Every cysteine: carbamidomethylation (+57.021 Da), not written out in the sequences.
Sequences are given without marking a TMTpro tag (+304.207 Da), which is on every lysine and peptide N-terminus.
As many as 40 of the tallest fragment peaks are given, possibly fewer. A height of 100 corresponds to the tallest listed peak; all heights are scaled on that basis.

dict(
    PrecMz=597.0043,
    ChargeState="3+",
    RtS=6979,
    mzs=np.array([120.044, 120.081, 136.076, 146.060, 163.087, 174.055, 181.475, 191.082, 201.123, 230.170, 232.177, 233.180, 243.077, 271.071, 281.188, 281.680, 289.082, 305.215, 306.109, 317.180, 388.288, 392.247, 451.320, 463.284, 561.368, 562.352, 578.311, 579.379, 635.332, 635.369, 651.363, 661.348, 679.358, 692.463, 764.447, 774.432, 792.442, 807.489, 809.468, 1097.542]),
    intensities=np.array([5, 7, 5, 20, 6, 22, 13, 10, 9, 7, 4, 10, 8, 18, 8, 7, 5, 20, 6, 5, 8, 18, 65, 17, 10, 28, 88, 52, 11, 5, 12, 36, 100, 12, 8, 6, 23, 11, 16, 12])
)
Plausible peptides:
#1 SADTLW[Trp->Kynurenin]DIQK	probable
PTMs: oxidation to kynurenine on W6
Chemical formula: C67[13C]14H131N15[15N]4O25
Monoisotopic mass: 1787.9915 Da
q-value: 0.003
Neutral mass: 1787.991 Da
Peak annotations: 281.680 y2-NH3++; 305.215 cleaved tag; 306.109 int(W[Trp->Kynurenin]D); 392.247 b1; 451.320 y1; 463.284 b2; 561.368 y2-H2O; 562.352 y2-NH3; 578.311 b3; 579.379 y2; 651.363 a4; 661.348 b4-H2O; 679.358 b4; 692.463 y3; 764.447 a5; 774.432 b5-H2O; 792.442 b5; 807.489 y4; 1097.542 b7

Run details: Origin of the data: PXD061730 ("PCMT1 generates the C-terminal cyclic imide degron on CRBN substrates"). The study covers Homo sapiens and Mus musculus. Experimental condition: run type: fraction series; material: hippocampus; tmt channels: wild type and Crbn knockout mice (4 each); fraction: 10. Proteins were digested with trypsin. Peptides were fragmented with HCD and the spectra were recorded on Orbitrap Eclipse.